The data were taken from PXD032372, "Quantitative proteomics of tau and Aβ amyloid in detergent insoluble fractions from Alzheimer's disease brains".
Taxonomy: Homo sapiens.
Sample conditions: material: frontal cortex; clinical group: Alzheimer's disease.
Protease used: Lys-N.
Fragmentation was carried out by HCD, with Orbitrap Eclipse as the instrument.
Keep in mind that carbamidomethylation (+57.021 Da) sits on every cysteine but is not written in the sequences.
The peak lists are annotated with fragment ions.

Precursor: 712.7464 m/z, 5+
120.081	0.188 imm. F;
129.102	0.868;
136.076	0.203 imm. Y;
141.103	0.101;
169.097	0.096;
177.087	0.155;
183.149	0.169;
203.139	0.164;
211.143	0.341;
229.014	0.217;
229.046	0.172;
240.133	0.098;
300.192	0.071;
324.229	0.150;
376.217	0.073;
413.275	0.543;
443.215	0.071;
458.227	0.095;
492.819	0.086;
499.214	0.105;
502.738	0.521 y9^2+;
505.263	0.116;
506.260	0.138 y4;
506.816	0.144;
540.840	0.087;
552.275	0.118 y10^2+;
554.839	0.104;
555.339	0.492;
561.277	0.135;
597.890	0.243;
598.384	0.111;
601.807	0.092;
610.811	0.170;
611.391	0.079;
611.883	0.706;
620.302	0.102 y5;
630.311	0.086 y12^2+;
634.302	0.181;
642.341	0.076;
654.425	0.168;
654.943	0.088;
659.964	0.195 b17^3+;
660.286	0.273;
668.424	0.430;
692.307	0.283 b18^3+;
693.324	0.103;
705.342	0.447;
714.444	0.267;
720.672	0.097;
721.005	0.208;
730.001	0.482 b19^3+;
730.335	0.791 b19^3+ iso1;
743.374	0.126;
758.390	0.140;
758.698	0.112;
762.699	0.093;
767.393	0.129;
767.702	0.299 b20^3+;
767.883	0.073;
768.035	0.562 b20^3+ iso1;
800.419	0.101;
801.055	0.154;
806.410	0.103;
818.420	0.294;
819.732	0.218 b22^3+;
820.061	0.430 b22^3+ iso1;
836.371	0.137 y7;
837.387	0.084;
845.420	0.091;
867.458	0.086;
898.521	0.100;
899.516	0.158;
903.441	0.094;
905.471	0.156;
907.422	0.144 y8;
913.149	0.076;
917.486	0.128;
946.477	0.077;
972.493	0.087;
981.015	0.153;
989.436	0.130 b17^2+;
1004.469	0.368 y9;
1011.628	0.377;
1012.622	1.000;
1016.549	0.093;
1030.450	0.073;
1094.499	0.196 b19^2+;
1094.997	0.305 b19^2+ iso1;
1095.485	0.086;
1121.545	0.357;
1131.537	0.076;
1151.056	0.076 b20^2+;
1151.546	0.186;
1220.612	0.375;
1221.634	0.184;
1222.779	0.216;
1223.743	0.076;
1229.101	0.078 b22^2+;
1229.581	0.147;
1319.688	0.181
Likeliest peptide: KAASDLMSYCEQHARNDPLLVGVPASENPFKD
Confidence: highly likely, 90%
Next best: none close
Modifications: only the fixed ones
Molecular formula: C153H239N43O51S2
Bond coverage: 10 of 31
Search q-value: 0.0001
From protein: Guanine nucleotide-binding protein G(I)/G(S)/G(O) subunit gamma-7 (GNG7, O60262)
Protein's organism: Homo sapiens
Measured neutral mass: 3558.696 Da
Residues the ladder does not order: K1-D17, V21-G22, S26-E27, P29-D32
Apparently also in the isolation window: KETLGTGAFSEVVLAEEKATG (3+, m/z 713.04): y2 (177.087), y4 (376.217), y5 (505.263), y6 (634.302), y7 (705.342), b9 (905.471), b11 (1121.545), b12 (1220.612), b13 (1319.688)